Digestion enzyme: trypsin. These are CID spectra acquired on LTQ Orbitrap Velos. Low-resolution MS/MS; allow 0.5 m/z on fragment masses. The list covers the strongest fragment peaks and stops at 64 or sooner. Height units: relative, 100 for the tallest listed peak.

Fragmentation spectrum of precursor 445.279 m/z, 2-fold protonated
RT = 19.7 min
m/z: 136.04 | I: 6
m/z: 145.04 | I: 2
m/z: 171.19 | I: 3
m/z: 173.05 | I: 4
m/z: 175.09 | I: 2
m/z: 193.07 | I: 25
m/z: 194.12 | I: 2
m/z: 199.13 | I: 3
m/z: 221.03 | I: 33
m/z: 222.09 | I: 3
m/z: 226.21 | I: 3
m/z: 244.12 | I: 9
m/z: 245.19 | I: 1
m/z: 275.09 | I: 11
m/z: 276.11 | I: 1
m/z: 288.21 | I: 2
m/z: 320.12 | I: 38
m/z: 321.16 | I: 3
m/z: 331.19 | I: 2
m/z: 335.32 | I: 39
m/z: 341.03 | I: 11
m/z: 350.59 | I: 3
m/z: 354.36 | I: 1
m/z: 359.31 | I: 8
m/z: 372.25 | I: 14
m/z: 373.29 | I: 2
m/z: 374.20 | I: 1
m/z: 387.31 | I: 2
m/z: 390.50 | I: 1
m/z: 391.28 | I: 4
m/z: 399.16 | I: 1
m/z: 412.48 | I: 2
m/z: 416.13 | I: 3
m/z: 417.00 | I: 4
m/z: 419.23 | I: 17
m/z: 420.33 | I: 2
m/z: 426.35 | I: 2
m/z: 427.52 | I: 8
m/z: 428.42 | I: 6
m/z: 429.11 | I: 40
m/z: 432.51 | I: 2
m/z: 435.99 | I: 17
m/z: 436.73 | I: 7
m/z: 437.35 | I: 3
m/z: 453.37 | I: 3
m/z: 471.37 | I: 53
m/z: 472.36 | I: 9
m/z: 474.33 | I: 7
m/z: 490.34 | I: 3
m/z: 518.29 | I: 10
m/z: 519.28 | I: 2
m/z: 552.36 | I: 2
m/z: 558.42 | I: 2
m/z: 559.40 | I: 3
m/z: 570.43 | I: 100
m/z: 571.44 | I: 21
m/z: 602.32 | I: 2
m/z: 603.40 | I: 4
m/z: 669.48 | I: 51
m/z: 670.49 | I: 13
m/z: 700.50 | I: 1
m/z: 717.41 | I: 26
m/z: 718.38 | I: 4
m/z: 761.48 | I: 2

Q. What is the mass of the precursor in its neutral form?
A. 888.543 Da, the result of (m/z minus 1.00728) times 2.

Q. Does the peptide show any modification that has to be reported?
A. No modification to report.

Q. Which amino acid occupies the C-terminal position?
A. K = lysine.

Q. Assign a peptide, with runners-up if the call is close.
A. GYVVVKPK
How sure: near certain, 99%

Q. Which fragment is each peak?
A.
ion	m/z
y2 +PK	244.12
y3 +K	372.25
y4 +V	471.37
y5 +V	570.43
y6 +V	669.48
y6 2+	335.32
b2 +GY	221.03
b3 +V	320.12
b4 +V	419.23
b5 +V	518.29
y2-H2O	226.21
a2	193.07
a4	391.28
a5	490.34
immonium Y	136.04
y3 M+1	373.29
b4 M+1	420.33
y4 M+1	472.36
b5 M+1	519.28
y5 M+1	571.44
y6 M+1	670.49

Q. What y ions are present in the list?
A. y2, y3, y4, y5 and y6.